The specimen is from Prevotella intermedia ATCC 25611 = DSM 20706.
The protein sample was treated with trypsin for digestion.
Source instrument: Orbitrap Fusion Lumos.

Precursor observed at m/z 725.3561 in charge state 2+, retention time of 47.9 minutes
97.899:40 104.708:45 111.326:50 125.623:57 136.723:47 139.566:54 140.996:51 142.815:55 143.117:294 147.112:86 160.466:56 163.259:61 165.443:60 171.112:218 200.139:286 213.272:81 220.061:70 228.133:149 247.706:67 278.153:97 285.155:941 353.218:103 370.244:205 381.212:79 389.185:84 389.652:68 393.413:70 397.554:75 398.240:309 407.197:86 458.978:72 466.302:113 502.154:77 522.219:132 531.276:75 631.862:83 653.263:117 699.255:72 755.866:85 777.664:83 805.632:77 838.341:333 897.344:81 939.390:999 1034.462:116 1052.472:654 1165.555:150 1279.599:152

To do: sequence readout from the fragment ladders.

Precursor neutral mass is 1448.698 Da (m/z 725.3561, charge state 2+).

y series, read from the C-terminus, beginning at water plus a proton (19.018):
y1 147.112: +128.094 = K
y2 278.153: +131.041 = M
y3 407.197: +129.044 = E
y4 522.219: +115.022 = D
y5 653.263: +131.044 = M
y7 838.341: +185.078 = a gap that may be A + N, or G + Q (this step gives no order)
y8 939.390: +101.049 = T
y9 1052.472: +113.082 = L/I
y10 1165.555: +113.083 = L/I
y11 1279.599: +114.044 = N
From the final y ion to the whole peptide (MH+): 170.11 = a gap that may be A + V, or G + L/I (this step gives no order)

Series: b; read from: N-terminus; start: a proton (1.007):
b2 171.112: +170.105 = a gap that may be A + V, or G + L/I (this step gives no order)
b3 285.155: +114.043 = N
b4 398.240: +113.085 = L/I

What the steps support is [gap 170.105]NLLT[gap 185.078]MDEMK; they leave the rest open. Each L may be isoleucine.

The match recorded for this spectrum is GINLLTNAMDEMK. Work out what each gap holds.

GI weighs 170.106, for the gap of 170.105.
NA weighs 185.080, for the gap of 185.078.
The whole peptide comes to 1448.700 Da, against 1448.698 measured.

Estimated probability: 0.99
Peak assignments: 147.112: y1 | 278.153: y2 | 407.197: y3 | 522.219: y4 | 653.263: y5 | 838.341: y7 | 939.390: y8 | 1052.472: y9 | 1165.555: y10 | 1279.599: y11 | 171.112: b2 | 285.155: b3 | 398.240: b4 | 389.185: y3-18 | 1034.462: y9-18 | 381.212: b4-17 | 143.117: a2 | 370.244: a4 | 200.139: internal-IN-28 | 228.133: internal-IN